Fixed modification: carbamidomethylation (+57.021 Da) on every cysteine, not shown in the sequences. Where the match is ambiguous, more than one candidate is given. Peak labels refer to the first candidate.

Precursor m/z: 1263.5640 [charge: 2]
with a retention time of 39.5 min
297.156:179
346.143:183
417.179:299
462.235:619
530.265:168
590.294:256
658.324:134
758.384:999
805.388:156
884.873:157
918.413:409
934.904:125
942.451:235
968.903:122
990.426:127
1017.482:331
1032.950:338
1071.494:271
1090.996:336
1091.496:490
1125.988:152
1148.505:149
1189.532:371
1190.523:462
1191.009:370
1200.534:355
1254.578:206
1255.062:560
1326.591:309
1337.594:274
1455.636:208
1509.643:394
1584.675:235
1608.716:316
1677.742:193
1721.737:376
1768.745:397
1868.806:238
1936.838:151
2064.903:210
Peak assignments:
- y3, 462.235
- y4, 590.294
- y6, 758.384
- y7, 918.413
- y8, 1017.482
- y10, 1189.532
- y11, 1326.591
- y12, 1455.636
- y13, 1584.675
- y14, 1721.737
- y15, 1868.806
- y15++, 934.904
- y18++, 1090.996
- y19++, 1148.505
- b3, 346.143
- b4, 417.179
- b5, 530.265
- b6, 658.324
- b7, 805.388
- b8, 942.451
- b9, 1071.494
- b10, 1200.534
- b11, 1337.594
- b13, 1509.643
- b14, 1608.716
- b15, 1768.745
- b15++, 884.873
- b17, 1936.838
- b18, 2064.903
- b18++, 1032.950
- b19++, 1125.988
- y16-NH3++, 990.426
- prec-NH3++, 1255.062
- internal PAQ, 297.156
- y18++ isotope, 1091.496
- y10 isotope, 1190.523
ID: MVDALQFHEEHGDVCPAQWEK
Probability correct: 0.99
PTMs: only the fixed ones
Error: +1.2 ppm
Share of listed intensity explained: 92%
Backbone bonds with an ion: 16 of 20
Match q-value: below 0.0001
Protein: Thioredoxin peroxidase (GPY51_09470, A0A6L9JIT7)
Residues: 157-177
Species: Photorhabdus laumondii
Observed mass: 2525.113 Da
Order not shown by the fragments: M1-V2, G12-D13, P16-A17, E20-K21

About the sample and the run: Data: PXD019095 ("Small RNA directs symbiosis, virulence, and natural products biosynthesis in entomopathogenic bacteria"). The sample material stems from Photorhabdus laumondii. The proteins were cleaved with trypsin. Acquisition instrument: Q Exactive.